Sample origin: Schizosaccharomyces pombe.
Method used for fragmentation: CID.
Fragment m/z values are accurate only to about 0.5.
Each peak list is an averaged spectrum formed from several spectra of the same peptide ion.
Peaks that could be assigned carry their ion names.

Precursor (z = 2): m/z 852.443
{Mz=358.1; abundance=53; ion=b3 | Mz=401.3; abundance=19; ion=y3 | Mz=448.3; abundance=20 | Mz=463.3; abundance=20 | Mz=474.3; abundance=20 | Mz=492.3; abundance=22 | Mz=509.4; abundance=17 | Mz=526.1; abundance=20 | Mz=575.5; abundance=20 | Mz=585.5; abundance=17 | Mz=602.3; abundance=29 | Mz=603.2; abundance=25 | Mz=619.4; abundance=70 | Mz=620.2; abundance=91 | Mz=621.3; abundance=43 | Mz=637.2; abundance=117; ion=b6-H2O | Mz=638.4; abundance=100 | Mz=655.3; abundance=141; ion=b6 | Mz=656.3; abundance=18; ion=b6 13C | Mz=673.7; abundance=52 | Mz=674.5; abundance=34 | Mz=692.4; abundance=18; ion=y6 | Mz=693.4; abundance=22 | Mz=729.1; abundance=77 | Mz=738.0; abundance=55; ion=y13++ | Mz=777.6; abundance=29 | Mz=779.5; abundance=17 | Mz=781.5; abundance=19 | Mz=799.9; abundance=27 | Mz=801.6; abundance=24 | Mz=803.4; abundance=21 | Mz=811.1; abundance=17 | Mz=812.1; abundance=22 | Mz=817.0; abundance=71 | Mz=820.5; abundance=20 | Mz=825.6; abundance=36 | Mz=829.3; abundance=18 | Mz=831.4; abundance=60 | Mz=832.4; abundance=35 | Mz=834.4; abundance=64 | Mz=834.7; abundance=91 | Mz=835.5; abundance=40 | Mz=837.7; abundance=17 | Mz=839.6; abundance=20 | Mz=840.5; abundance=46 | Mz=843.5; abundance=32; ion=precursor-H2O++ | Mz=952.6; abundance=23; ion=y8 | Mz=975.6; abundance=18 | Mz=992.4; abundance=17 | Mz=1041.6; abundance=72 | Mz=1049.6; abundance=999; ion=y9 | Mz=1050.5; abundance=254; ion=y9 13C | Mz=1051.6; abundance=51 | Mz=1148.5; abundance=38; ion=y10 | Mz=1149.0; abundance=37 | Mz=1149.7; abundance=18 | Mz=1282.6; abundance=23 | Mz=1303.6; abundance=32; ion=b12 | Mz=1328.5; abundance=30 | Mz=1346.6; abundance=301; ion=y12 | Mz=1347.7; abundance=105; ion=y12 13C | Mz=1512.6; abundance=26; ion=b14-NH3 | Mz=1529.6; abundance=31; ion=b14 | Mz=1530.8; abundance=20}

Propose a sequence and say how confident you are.
NDQPTVPIM[Oxidation]AGYLIR (confident, 99%)

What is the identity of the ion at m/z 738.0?
m/z: 738.0 | Ion: y13++ | Description: the last 13 residues (QPTVPIMAGYLIR), charge 2+